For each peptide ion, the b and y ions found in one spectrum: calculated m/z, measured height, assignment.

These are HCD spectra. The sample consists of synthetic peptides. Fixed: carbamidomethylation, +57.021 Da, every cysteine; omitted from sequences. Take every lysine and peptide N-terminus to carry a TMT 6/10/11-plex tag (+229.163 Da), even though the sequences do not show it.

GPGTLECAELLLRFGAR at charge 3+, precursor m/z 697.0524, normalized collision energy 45
175.119(62) [y1]
246.156(4) [y2]
287.192(34) [b1]
303.178(13) [y3]
303.677(2) [y5^2]
360.219(2) [y6^2]
384.244(1) [b2]
416.761(3) [y7^2]
441.266(26) [b3]
450.246(35) [y4]
473.303(14) [y8^2]
542.314(100) [b4]
573.343(2) [y10^2]
606.347(2) [y5]
653.358(8) [y11^2]
655.398(50) [b5]
717.880(3) [y12^2]
719.431(2) [y6]
774.422(3) [y13^2]
784.440(51) [b6]
820.456(1) [b13^2]
824.946(2) [y14^2]
832.515(3) [y7]
853.456(17) [y15^2]
893.990(2) [b14^2]
901.983(7) [y16^2]
922.501(1) [b15^2]
944.471(17) [b7]
958.019(2) [b16^2]
1015.508(10) [b8]
1074.642(2) [y9]
1144.551(18) [b9]
1257.635(3) [b10]
1305.710(3) [y11]
1370.719(1) [b11]
1434.752(2) [y12]

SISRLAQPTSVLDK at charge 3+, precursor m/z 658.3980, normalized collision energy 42
317.202(17) [b1]
337.213(19) [b4^2]
376.276(100) [y1]
393.755(4) [b5^2]
429.274(8) [b6^2]
430.286(20) [b2]
446.271(1) [y6^2]
491.303(31) [y2]
493.303(18) [b7^2]
494.797(1) [y7^2]
517.318(8) [b3]
541.830(5) [b8^2]
592.353(8) [b9^2]
604.387(28) [y3]
635.869(19) [b10^2]
673.419(4) [b4]
685.404(8) [b11^2]
703.455(8) [y4]
741.946(3) [b12^2]
772.454(2) [y12^2]
790.487(11) [y5]
799.459(9) [b13^2]
828.996(1) [y13^2]
857.541(6) [b6]
891.535(6) [y6]
985.599(6) [b7]
988.588(12) [y7]
1116.646(1) [y8]
1187.683(1) [y9]
1270.732(2) [b10]
1300.767(1) [y10]
1369.800(2) [b11]

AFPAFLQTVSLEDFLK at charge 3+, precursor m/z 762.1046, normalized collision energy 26
376.276(100) [y1]
448.276(8) [b2]
489.360(60) [y2]
616.366(17) [b4]
636.428(36) [y3]
751.455(56) [y4]
763.434(62) [b5]
876.518(48) [b6]
880.498(74) [y5]
993.582(21) [y6]
1004.577(30) [b7]
1080.614(75) [y7]
1105.624(12) [b8]
1179.682(10) [y8]
1204.693(18) [b9]
1280.730(9) [y9]

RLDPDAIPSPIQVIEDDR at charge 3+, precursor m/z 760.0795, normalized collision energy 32
175.119(12) [y1]
290.146(23) [y2]
307.695(100) [b3^2]
405.173(3) [y3]
413.735(41) [b5^2]
449.253(42) [b6^2]
505.795(64) [b7^2]
534.215(5) [y4]
542.785(26) [y9^2]
554.322(8) [b8^2]
586.301(4) [y10^2]
597.838(20) [b9^2]
614.382(24) [b3]
634.828(25) [y11^2]
647.299(15) [y5]
702.906(6) [b11^2]
711.435(2) [b4]
746.368(15) [y6]
766.935(9) [b12^2]
816.470(5) [b13^2]
826.462(10) [b5]
874.427(19) [y7]
897.499(23) [b6]
987.511(4) [y8]
995.046(5) [b16^2]
1010.583(37) [b7]
1084.563(19) [y9]
1171.595(7) [y10]
1194.668(5) [b9]
1268.648(32) [y11]
1452.769(4) [y13]
1664.849(4) [y15]

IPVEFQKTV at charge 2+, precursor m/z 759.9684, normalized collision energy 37
343.254(100) [b1]
440.307(2) [b2]
539.375(4) [b3]
576.392(17) [y3]
588.845(5) [y8^2]
650.905(5) [b7^2]
668.418(7) [b4]
701.429(5) [b8^2]
704.450(13) [y4]
815.486(4) [b5]
851.519(19) [y5]
943.545(4) [b6]
980.561(14) [y6]
1079.630(5) [y7]
1176.683(85) [y8]

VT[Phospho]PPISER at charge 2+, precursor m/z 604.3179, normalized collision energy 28
175.119(10) [y1]
329.239(7) [b1]
391.194(1) [y3]
510.253(38) [b2]
698.383(100) [y6]
817.442(2) [b5]
1033.517(2) [b7]

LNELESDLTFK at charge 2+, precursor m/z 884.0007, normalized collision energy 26
343.254(43) [b1]
376.276(46) [y1]
457.297(13) [b2]
523.344(28) [y2]
586.340(43) [b3]
624.392(27) [y3]
699.424(28) [b4]
737.476(100) [y4]
828.466(52) [b5]
852.503(15) [y5]
915.498(9) [b6]
939.535(46) [y6]
1030.525(96) [b7]
1068.578(34) [y7]
1143.609(21) [b8]
1181.661(30) [y8]
1244.657(20) [b9]
1310.704(13) [y9]
1391.726(15) [b10]
1424.747(36) [y10]

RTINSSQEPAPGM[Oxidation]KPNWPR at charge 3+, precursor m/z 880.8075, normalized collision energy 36
175.119(34) [y1]
272.172(28) [y2]
386.271(22) [b1]
444.759(9) [b6^2]
458.251(12) [y3]
508.788(47) [b7^2]
513.806(16) [y6^2]
573.309(97) [b8^2]
621.836(72) [b9^2]
657.354(44) [b10^2]
664.361(34) [y9^2]
669.347(50) [y5]
748.406(22) [y11^2]
888.510(16) [b6]
1016.569(19) [b7]
1026.605(9) [y6]
1145.611(100) [b8]
1313.701(31) [b10]
1327.714(16) [y9]
1495.804(9) [y11]

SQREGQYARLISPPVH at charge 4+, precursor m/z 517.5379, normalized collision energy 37
156.077(100) [y1]
255.145(2) [y2]
301.185(2) [b3^2]
317.202(1) [b1]
352.198(3) [y3]
365.706(1) [b4^2]
435.900(13) [b9^3]
445.261(2) [b2]
449.251(5) [y4]
458.246(3) [b6^2]
473.595(3) [b10^3]
511.290(12) [b11^3]
536.283(2) [y5]
539.778(3) [b7^2]
540.300(55) [b12^3]
572.651(22) [b13^3]
575.296(2) [b8^2]
605.002(52) [b14^3]
638.025(25) [b15^3]
709.889(1) [b10^2]
809.947(5) [b12^2]

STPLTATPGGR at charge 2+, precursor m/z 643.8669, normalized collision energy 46
175.119(69) [y1]
232.140(8) [y2]
289.162(6) [y3]
317.202(100) [b1]
330.177(3) [y7^2]
386.215(90) [y4]
418.250(98) [b2]
435.246(1) [y9^2]
487.262(15) [y5]
515.303(3) [b3]
558.299(18) [y6]
628.387(51) [b4]
659.347(21) [y7]
729.434(41) [b5]
800.472(17) [b6]
869.484(37) [y9]
901.519(3) [b7]
970.532(5) [y10]

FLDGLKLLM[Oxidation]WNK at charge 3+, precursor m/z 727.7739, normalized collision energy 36
376.276(23) [y1]
377.239(30) [b1]
412.220(1) [y4^2]
490.323(50) [b2]
566.860(51) [b6^2]
605.350(100) [b3]
623.402(59) [b7^2]
662.371(8) [b4]
676.398(38) [y3]
679.944(67) [b8^2]
703.933(3) [y7^2]
753.462(12) [b9^2]
775.455(12) [b5]
788.986(31) [y9^2]
823.433(8) [y4]
846.502(8) [y10^2]
903.042(11) [y11^2]
936.517(9) [y5]
1049.602(4) [y6]
1132.713(5) [b6]
1245.797(5) [b7]
1358.881(10) [b8]
1805.076(7) [y11]

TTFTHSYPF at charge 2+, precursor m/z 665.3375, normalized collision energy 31
166.086(2) [y1]
263.139(100) [y2]
331.218(3) [b1]
409.224(45) [b5^2]
426.202(13) [y3]
432.266(3) [b2]
452.740(77) [b6^2]
534.272(10) [b7^2]
579.334(17) [b3]
582.798(6) [b8^2]
650.293(1) [y5]
680.382(66) [b4]
817.441(27) [b5]
904.473(43) [b6]
1067.536(21) [b7]